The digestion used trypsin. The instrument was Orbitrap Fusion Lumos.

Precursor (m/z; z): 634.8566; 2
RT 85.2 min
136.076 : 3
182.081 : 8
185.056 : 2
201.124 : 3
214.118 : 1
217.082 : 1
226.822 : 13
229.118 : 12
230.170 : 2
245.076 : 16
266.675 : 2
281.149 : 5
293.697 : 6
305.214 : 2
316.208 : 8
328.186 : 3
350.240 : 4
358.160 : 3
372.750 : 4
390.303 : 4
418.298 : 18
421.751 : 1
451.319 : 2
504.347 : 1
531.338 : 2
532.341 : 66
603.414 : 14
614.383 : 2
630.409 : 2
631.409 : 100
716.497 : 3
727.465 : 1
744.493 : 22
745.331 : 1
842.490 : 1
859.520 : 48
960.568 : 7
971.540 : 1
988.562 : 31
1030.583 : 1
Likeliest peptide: [TMTpro]-INVLDEVY
Confidence: high, 99%
PTMs: a TMTpro tag on the N-terminus
Chemical formula: C52[13C]7H94N10[15N]2O18
Calculated monoisotopic mass: 1267.6985 Da
Precursor mass error: +0.1 ppm
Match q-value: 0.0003
Observed mass: 1267.699 Da
Ion assignments:
136.076 : 3 "Imm-Y"
182.081 : 8 "y1"
185.056 : 2 "none"
201.124 : 3 "internal LD-28"
214.118 : 1 "internal NV"
217.082 : 1 "internal DE-28"
226.822 : 13 "none"
229.118 : 12 "internal LD"
230.170 : 2 "none"
245.076 : 16 "internal DE"
266.675 : 2 "none"
281.149 : 5 "y2"
293.697 : 6 "none"
305.214 : 2 "intact tag"
316.208 : 8 "none"
328.186 : 3 "internal VLD"
350.240 : 4 "none"
358.160 : 3 "internal LDE"
372.750 : 4 "none"
390.303 : 4 "a1"
418.298 : 18 "b1"
421.751 : 1 "none"
451.319 : 2 "none"
504.347 : 1 "a2"
531.338 : 2 "none"
532.341 : 66 "b2"
603.414 : 14 "a3"
614.383 : 2 "b3-17"
630.409 : 2 "none"
631.409 : 100 "b3"
716.497 : 3 "a4"
727.465 : 1 "b4-17"
744.493 : 22 "b4"
745.331 : 1 "none"
842.490 : 1 "b5-17"
859.520 : 48 "b5"
960.568 : 7 "a6"
971.540 : 1 "b6-17"
988.562 : 31 "b6"
1030.583 : 1 "none"